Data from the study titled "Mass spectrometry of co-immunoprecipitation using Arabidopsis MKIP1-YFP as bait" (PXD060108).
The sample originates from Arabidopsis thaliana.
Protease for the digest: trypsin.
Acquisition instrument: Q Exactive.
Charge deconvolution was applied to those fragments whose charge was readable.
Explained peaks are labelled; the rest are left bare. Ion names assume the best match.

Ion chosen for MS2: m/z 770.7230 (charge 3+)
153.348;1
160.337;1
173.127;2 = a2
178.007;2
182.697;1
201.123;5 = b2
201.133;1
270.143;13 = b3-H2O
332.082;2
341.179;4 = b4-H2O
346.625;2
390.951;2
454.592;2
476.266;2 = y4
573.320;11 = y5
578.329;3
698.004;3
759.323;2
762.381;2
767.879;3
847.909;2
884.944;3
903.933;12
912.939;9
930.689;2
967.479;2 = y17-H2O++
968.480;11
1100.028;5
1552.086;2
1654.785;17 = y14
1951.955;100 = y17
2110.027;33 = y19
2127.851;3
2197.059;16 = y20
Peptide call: LSSAPSLPEVQLSQYVPSLEK, carrying a calcium ion in place of two protons (+37.947 Da) at an undetermined site
Assignment confidence: 0.40